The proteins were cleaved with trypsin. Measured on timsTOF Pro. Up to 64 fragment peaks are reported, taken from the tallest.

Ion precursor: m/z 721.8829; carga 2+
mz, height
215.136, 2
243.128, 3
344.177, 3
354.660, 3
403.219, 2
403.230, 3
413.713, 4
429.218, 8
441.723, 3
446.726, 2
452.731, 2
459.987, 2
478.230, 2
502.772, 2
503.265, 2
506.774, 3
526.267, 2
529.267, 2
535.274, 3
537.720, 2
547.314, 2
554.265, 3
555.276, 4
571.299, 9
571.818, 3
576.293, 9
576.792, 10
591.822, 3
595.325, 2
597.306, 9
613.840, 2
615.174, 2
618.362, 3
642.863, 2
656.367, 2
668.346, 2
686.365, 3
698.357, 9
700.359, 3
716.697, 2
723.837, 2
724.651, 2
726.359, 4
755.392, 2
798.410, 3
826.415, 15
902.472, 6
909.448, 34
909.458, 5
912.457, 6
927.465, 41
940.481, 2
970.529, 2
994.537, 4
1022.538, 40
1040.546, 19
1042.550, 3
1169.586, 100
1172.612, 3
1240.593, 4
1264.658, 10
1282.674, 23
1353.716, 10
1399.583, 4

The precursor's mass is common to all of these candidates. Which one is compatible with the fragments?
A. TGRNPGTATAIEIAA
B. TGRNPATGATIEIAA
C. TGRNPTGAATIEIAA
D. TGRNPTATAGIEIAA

B - TGRNPATGATIEIAA.

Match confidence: secure
Ions assigned: 1169.586 -> b12; 927.465 -> b10; 1022.538 -> b11-H2O; 1282.674 -> b13; 1040.546 -> b11; 826.415 -> b9; 576.792 -> b12-NH3^2+; 1353.716 -> b14; 1264.658 -> b13-H2O; 576.293 -> b12-H2O^2+; 698.357 -> b7; 597.306 -> b6; 429.218 -> b4; 909.458 -> b10-H2O; 413.713 -> b9^2+; 403.219 -> y4; 668.346 -> b14-H2O^2+; 755.392 -> b8; 526.267 -> b5